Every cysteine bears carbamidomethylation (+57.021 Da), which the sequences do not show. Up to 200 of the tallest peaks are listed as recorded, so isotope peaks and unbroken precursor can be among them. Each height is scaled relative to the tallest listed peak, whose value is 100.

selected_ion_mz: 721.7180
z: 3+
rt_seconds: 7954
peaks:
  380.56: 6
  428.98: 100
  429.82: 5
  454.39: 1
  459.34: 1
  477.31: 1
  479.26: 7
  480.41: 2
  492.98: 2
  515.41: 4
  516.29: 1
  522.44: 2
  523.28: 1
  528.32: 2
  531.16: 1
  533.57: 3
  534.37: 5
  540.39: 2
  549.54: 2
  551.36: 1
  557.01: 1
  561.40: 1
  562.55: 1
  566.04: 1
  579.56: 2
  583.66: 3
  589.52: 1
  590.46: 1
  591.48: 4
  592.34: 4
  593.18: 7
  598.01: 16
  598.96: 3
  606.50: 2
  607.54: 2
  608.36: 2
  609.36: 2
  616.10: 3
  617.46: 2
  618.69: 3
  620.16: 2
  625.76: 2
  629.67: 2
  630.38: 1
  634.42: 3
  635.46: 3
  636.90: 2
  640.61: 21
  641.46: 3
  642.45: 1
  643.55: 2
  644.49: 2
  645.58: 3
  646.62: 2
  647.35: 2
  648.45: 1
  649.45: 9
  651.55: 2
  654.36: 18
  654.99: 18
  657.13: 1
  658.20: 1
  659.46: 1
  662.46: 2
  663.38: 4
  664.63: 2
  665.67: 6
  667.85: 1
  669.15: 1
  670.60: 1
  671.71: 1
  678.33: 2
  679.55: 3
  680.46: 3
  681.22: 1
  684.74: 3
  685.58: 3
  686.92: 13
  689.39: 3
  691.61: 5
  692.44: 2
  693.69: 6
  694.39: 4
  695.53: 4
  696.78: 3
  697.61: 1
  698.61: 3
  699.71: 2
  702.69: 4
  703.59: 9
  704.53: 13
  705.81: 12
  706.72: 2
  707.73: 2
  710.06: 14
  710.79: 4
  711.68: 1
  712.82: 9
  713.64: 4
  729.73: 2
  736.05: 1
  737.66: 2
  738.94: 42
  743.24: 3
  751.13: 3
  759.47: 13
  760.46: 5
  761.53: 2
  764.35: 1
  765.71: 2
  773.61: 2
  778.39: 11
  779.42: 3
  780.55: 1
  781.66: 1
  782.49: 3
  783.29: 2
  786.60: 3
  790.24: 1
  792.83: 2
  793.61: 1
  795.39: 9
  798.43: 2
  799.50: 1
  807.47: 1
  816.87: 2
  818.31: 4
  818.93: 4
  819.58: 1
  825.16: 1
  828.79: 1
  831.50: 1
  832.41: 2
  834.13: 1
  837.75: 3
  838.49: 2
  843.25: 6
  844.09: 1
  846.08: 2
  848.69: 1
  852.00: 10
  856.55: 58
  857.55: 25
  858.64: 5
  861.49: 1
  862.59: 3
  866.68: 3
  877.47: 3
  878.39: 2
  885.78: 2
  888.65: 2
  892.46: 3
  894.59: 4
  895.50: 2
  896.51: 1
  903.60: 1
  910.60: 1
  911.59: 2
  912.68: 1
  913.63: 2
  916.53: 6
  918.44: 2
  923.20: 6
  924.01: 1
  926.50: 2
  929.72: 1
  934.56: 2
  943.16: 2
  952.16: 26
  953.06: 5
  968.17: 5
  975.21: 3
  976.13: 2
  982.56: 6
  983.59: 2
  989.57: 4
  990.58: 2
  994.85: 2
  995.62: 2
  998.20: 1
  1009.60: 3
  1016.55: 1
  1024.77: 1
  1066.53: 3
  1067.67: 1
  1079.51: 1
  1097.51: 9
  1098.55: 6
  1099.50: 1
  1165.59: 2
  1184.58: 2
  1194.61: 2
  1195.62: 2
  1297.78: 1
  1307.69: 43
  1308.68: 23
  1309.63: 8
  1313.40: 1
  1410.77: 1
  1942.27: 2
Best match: FLADDVHAIDPLPPFPASIK
Estimated probability: 0.99
Modified residues: none | Formula: C103H155N23O28 | Matched intensity: 40% | Cleavages seen: 9 of 19 | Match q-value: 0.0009 | Protein match: Gephyrin (A0A8W8IEA8) | Residues: 32-51 | Taxon: Magallana gigas | Precursor neutral mass: 2162.132 Da
Fragment matches:
- y5, 515.41
- y6, 662.46
- y7, 759.47
- y8, 856.55
- y8^2+, 428.98
- y10, 1066.53
- y11^2+, 591.48
- y17^2+, 916.53
- y18^2+, 952.16
- b9, 982.56
- b10, 1097.51
- b11, 1194.61
- b11^2+, 598.01
- b12, 1307.69
- b12^2+, 654.36
- y5 13C, 516.29
- y7 13C, 760.46
- y8 13C, 857.55
- b9 13C, 983.59
- y10 13C, 1067.67
- b10 13C, 1098.55
- b11 13C, 1195.62
- b12 13C, 1308.68

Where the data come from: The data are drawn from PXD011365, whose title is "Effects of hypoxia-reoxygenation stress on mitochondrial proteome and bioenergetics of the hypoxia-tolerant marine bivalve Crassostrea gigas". The sample was taken from Magallana gigas. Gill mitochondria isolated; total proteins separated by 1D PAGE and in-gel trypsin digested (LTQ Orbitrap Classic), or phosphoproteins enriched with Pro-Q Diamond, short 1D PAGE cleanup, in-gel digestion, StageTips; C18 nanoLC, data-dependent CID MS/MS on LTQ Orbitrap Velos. Experimental condition: material: gill mitochondria; extract: phosphoprotein-enriched mitochondrial proteins. Protease: trypsin. Fragmentation used: CID. The fragment scans are low resolution (about ±0.5 m/z).